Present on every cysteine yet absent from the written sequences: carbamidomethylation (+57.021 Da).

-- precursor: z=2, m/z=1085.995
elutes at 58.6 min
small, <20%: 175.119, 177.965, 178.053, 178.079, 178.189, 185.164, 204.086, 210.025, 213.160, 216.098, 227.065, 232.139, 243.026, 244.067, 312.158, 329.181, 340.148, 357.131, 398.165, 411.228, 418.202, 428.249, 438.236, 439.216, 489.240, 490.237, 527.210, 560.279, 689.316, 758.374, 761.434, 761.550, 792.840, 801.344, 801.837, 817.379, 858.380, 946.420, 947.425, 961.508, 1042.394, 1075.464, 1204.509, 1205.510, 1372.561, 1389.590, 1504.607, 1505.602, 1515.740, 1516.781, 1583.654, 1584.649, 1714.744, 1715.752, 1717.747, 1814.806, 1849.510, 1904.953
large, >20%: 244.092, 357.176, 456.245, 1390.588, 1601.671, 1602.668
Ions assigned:
175.119,y1
232.139,y2
418.202,y4
489.240,y5
560.279,y6
689.316,y7
817.379,y8
946.420,y9
1075.464,y10
1204.509,y11
1389.590,y13
1504.607,y14
1601.671,y15
801.344,y15++
1714.744,y16
244.092,b2
357.176,b3
456.245,b4
1372.561,y13-NH3
1583.654,y15-H2O
1584.649,y15-NH3
227.065,b2-NH3
340.148,b3-NH3
438.236,b4-H2O
439.216,b4-NH3
216.098,a2
329.181,a3
428.249,a4
185.164,LV-CO internal
213.160,LV internal
398.165,PDGQ internal
527.210,PDGQE internal
947.425,y9 13C
1205.510,y11 13C
1390.588,y13 13C
1505.602,y14 13C
1602.668,y15 13C
1715.752,y16 13C
Rank 1: DQLVIPDGQEEEQEAAGEGR at M+1
Certainty: favoured, 70%
Other contenders: DQLVIPDGQ[+0.9840]EEEQEAAGEGR [outside chance, 5%]

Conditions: The sample was sourced from Homo sapiens. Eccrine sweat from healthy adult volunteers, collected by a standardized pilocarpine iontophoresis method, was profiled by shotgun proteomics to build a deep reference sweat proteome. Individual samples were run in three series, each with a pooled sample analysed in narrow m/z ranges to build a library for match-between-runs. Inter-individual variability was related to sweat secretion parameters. Experimental condition: run type: pooled QC. For digestion, trypsin was used. Mass spectrometer Q Exactive Plus, fragmentation HCD.